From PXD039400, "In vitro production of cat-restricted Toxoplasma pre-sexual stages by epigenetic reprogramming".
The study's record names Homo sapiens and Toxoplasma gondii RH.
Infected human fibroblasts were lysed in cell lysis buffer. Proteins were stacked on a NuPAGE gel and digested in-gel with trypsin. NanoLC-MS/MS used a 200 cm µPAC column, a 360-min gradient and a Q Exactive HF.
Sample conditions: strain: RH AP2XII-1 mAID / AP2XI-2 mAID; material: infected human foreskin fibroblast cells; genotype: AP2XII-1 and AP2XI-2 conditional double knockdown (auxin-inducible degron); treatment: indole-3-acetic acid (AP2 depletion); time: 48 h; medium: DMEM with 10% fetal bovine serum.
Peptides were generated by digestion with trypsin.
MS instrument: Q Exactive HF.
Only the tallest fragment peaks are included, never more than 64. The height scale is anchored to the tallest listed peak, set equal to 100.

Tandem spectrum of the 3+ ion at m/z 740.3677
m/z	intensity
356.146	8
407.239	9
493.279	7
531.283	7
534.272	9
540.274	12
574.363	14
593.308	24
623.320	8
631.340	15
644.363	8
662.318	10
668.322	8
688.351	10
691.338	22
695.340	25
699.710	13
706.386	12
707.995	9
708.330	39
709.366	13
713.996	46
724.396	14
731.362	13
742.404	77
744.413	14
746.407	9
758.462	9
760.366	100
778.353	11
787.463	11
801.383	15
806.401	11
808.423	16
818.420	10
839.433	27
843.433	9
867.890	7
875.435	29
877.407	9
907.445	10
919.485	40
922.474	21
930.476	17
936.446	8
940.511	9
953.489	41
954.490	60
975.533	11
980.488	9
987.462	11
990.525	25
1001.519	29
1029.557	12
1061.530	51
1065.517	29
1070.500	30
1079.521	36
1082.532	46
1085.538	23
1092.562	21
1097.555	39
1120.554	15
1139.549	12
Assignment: LHIEESPLAM(+15.99)ENVFGDFVR
Posterior probability: 90%
Could also be: none
Monoisotopic mass: 2218.0729 Da | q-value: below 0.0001 | Stretches of unproven order: L1-E4, E5-P7, V13-F14, G15-R19
Interpreted peaks:
mz,ion
493.279,b4+
593.308,y5+
691.338,b6-H2O+
731.362,b13-H2O++
806.401,b7+
839.433,y7+
919.485,b8+
936.446,y8-NH3+
953.489,y8+
990.525,b9+
1065.517,y9-NH3+
1082.532,y9+